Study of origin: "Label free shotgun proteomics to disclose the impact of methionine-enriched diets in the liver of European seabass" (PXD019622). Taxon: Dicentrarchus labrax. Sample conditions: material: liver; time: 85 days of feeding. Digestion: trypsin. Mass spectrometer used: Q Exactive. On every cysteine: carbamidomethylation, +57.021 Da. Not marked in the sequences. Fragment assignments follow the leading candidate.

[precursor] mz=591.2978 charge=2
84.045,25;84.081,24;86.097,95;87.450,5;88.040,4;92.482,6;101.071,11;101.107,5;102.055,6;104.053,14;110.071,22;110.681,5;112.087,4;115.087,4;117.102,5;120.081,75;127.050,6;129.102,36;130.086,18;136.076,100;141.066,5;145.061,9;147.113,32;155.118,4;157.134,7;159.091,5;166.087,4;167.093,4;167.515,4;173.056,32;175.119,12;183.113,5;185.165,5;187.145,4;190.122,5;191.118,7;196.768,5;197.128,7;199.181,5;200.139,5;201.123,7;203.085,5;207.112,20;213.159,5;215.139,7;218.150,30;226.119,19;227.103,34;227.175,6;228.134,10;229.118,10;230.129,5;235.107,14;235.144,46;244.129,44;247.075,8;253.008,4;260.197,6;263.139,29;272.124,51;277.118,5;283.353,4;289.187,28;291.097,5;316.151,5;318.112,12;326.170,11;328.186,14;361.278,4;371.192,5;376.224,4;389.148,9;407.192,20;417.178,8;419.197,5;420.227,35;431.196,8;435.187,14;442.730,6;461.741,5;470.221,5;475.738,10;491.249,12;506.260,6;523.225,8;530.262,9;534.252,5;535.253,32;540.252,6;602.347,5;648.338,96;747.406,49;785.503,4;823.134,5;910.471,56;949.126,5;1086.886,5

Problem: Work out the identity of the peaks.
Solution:
84.08 → imm K-17
86.10 → imm L/I
88.04 → a1
101.11 → imm K
104.05 → imm M
129.10 → y1-18
130.09 → y1-17
136.08 → imm Y
145.06 → a2
147.11 → y1
173.06 → b2
185.17 → int. VL-28
200.14 → y2-18
201.12 → y2-17
203.09 → int. MA
213.16 → int. VL
218.15 → y2
229.12 → int. LD
235.14 → int. VY-28
244.13 → a3
247.08 → int. DM
263.14 → int. VY
272.12 → b3
289.19 → y3
318.11 → int. DMA
328.19 → int. VLD
376.22 → int. YVL
389.15 → int. DMAA
407.19 → a4
417.18 → b4-18
420.23 → y4
431.20 → int. LDMA
435.19 → b4
491.25 → int. YVLD
506.26 → a5
534.25 → b5
535.25 → y5
648.34 → y6
747.41 → y7
910.47 → y8

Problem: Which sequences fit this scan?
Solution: DGVYVLDMAAK (0.99)

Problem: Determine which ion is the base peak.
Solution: m/z 136.076 = imm Y; the immonium ion of tyrosine.

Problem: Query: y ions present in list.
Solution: y1, y2, y3, y4, y5, y6, y7 and y8.

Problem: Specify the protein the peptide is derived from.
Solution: ATP-citrate synthase (aclyb, A0A8C4EIW4), residues 210 to 220; the same sequence is also encoded elsewhere (other genes: 4).